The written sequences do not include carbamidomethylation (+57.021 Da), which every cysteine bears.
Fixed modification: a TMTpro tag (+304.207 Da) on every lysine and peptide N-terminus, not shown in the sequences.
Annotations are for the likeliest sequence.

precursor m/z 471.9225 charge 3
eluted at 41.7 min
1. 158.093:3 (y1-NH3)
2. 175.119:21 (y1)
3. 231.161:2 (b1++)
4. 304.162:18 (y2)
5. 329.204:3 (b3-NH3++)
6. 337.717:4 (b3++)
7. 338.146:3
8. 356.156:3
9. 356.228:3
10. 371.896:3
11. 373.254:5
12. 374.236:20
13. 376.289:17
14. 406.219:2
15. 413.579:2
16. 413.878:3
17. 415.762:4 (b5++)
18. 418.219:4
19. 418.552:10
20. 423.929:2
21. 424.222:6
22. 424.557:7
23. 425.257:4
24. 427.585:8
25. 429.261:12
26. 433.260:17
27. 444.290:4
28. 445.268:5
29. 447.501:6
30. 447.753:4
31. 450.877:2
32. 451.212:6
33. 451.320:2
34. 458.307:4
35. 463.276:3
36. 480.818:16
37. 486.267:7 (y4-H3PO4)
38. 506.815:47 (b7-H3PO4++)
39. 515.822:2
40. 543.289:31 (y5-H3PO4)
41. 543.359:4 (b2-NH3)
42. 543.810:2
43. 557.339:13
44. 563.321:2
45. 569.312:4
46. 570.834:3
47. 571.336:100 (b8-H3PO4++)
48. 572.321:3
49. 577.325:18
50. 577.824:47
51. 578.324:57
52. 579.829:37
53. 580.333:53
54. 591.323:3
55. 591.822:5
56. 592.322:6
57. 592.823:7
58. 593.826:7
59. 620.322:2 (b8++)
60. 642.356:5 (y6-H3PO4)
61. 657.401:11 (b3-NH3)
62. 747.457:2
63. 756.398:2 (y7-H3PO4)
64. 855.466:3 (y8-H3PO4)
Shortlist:
#1 RVNVGLS(ph)ER: secure
Elemental formula: C50[13C]7H102N17[15N]2O20P; Calculated mass: 1412.7462 Da; Mass error: -0.4 ppm; Intensity explained: 37%; Bonds covered: 5 of 8; Source protein: Uncharacterized protein (PF3D7_1327300, A0A5K1K8E0); Species: Plasmodium falciparum; Observed mass: 1412.746 Da; Order taken from the database: V2-N3, V4-G5, L6-S7

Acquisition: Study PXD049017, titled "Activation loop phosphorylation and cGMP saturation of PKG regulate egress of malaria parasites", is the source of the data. Taxon: Plasmodium falciparum 3D7. The study examines how stimulation loop phosphorylation (T695) and cGMP binding regulate the Plasmodium falciparum cGMP-dependent protein kinase PKG during egress. Schizonts from a PKG-GFP control line and rapamycin-treated T695A and T695E mutant lines were synchronised with compound 2, released for 15 minutes, and profiled by TMTpro 18-plex phosphoproteomics. All conditions are mixed in each run. Sample conditions: strain: 3D7; material: schizonts; treatment: compound 2 for 2 h then washout for 15 min; extract: phosphopeptides (SMOAC TiO2 and Fe-NTA), high pH reversed-phase fraction; tmt mix: PKG-GFP control, pkg T695A and pkg T695E lines (rapamycin treated), 3 biological x 2 technical replicates; fraction: 4. Proteins were cut into peptides with trypsin. Fragmentation: CID; instrument: Orbitrap Eclipse.